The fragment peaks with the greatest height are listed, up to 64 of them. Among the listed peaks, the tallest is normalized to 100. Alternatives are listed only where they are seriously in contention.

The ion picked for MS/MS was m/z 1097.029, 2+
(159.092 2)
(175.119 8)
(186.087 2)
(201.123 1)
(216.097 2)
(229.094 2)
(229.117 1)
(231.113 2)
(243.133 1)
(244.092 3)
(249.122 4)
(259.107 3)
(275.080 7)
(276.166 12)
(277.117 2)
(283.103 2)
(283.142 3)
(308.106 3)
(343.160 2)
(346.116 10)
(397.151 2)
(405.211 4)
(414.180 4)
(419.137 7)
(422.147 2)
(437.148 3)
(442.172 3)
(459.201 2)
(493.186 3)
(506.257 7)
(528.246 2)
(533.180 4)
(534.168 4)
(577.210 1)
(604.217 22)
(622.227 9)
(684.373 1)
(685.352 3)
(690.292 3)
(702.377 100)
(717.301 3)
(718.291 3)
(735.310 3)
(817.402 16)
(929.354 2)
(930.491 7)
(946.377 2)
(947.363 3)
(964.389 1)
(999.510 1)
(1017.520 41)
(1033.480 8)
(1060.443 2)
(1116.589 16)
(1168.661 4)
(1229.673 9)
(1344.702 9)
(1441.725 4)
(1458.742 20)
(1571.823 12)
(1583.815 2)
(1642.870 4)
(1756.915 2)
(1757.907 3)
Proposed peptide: EFC[Carbamidomethyl]NALNDLVSLDPVTETR, 0.99
PTMs: carbamidomethylation on C3
Formula: C93H149N25O34S
Monoisotopic mass: 2192.0419 Da
Matched intensity: 89%
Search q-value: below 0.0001
Protein: Ferredoxin--nitrite reductase, chloroplastic (PTTT1_LOCUS13892, A0A8J9SIH4)
Taxon: Phaeodactylum tricornutum
Labelled peaks:
y1: 175.119
internal NA: 186.087
internal SL: 201.123
internal DL: 229.117
a2: 249.122
b2-H2O: 259.107
internal C[Carbamidomethyl]N: 275.080
y2: 276.166
b2: 277.117
internal FC[Carbamidomethyl]: 308.106
internal LND: 343.160
internal C[Carbamidomethyl]NA: 346.116
y3: 405.211
b3-H2O: 419.137
internal FC[Carbamidomethyl]N: 422.147
b3: 437.148
internal C[Carbamidomethyl]NAL: 459.201
internal FC[Carbamidomethyl]NA: 493.186
y4: 506.257
b4-H2O: 533.180
b4-NH3: 534.168
b5-H2O: 604.217
b5: 622.227
y6-H2O: 684.373
y6-NH3: 685.352
y6: 702.377
b6-H2O: 717.301
b6-NH3: 718.291
b6: 735.310
y7: 817.402
y8: 930.491
b8-H2O: 946.377
b8-NH3: 947.363
b8: 964.389
y9-H2O: 999.510
y9: 1017.520
b9-NH3: 1060.443
y10: 1116.589
y11: 1229.673
y12: 1344.702
y13-NH3: 1441.725
y13: 1458.742
y14: 1571.823
y15: 1642.870
y16: 1756.915
y16+i: 1757.907

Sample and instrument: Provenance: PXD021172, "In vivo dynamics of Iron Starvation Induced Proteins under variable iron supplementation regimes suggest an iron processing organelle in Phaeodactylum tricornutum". Sample organism: Phaeodactylum tricornutum. Sample conditions: material: cells. Proteolytic enzyme: trypsin. Run on Q Exactive Plus.